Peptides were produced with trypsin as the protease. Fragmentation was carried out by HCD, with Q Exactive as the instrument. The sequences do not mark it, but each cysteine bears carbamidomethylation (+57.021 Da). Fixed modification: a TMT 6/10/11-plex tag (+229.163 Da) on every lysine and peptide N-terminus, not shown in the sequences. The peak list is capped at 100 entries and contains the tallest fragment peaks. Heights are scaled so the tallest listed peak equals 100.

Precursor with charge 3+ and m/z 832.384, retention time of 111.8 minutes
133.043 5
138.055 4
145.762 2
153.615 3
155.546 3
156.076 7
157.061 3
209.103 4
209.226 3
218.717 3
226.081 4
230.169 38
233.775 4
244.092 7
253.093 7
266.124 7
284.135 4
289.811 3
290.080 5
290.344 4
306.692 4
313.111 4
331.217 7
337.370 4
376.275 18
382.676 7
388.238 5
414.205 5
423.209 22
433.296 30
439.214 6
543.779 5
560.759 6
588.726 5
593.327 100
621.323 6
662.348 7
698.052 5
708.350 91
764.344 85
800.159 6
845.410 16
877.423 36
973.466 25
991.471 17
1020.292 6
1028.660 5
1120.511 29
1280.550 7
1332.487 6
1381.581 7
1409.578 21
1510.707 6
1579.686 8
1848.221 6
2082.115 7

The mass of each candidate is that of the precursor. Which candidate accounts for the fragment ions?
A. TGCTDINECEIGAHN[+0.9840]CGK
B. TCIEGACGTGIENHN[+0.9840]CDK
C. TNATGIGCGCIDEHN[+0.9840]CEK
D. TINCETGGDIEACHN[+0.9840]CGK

A - TGCTDINECEIGAHN[+0.9840]CGK. Matched b and y ions by option: 17 for A, 2 for B, 2 for C and 7 for D.

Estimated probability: 0.99
Peak identities: imm C(cam) at 133.043; internal AH at 209.103; internal NE-H2O at 226.081; tag ion at 230.169; internal NE at 244.092; internal HN[+0.9840] at 253.093; internal GAH at 266.124; internal EC at 290.080; b1 at 331.217; y1 at 376.275; b2 at 388.238; y5^2 at 423.209; y2 at 433.296; y8^2 at 543.779; y3 at 593.327; y4 at 708.350; b5 at 764.344; y5 at 845.410; b6 at 877.423; y7 at 973.466; b7 at 991.471; b8 at 1120.511; b9 at 1280.550; a10 at 1381.581; b10 at 1409.578; b12 at 1579.686